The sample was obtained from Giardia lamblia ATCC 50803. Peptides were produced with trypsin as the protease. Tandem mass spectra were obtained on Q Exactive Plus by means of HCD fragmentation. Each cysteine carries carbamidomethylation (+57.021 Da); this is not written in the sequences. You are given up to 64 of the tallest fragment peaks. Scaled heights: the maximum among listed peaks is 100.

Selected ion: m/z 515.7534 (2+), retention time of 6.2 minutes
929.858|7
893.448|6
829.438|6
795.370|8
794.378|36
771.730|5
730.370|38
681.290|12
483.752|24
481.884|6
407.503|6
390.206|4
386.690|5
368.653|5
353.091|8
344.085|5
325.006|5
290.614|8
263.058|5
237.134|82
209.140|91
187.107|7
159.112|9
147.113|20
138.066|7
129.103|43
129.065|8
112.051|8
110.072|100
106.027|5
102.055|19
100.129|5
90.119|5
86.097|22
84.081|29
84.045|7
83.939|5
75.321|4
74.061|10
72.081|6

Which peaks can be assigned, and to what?
immonium V at 72.081, immonium E-H2O at 84.045, immonium K-NH3 at 84.081, immonium L/I at 86.097, immonium E at 102.055, immonium H at 110.072, y1-H2O at 129.103, y1 at 147.113, a2 at 209.140, b2 at 237.134, y6 at 681.290, y7 at 794.378, y8 at 893.448

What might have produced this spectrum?
HVISGM(ox)NEK (prob. 0.99)